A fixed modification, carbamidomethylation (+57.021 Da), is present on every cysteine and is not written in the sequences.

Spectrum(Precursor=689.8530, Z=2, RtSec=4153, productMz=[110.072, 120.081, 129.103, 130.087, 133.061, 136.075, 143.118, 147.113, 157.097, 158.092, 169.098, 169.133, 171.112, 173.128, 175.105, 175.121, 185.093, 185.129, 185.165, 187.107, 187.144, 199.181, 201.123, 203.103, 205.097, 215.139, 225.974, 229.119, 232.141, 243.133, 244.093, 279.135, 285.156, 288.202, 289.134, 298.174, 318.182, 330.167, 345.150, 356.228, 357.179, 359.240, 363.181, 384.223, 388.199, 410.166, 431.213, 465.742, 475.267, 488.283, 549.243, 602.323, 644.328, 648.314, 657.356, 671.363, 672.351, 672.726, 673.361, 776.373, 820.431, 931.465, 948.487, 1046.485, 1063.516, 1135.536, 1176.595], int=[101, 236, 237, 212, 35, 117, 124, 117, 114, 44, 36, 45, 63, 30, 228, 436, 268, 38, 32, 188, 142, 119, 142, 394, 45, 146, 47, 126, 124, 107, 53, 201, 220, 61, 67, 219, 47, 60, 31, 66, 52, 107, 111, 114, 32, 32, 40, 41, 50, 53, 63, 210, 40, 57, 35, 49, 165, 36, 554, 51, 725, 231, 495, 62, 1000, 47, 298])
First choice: TTIDQFANEALR - firm, 99%
Calculated monoisotopic mass: 1377.6888 Da; Matched intensity: 65%; Bond coverage: 10 of 11; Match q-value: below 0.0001; Organism: Solanum lycopersicum
Fragment assignments: y9 (1063.516) | y7 (820.431) | y6 (673.361) | y8 (948.487) | y1 (175.121) | b2 (203.103) | y10 (1176.595) | b2-H2O (185.093) | immonium F (120.081) | y8-NH3 (931.465) | a2 (175.105) | b3-H2O (298.174) | y5 (602.323) | TI internal (215.139) | TI-CO internal (187.144) | ID-CO internal (201.123) | ID internal (229.119) | y3 (359.240) | y9-NH3 (1046.485) | y2 (288.202) | TID internal (330.167) | DQ internal (244.093) | y4 (488.283) | IDQ internal (357.179) | y1-NH3 (158.092) | y8-H2O²⁺ (465.742) | b4 (431.213) | AL internal (185.129)

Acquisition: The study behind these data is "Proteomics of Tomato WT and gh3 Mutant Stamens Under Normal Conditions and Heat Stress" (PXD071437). Biological source: Solanum lycopersicum. Sample details: strain: Micro-Tom; material: stamens from 10 mm floral buds. Digestion: trypsin. Acquired on Q Exactive.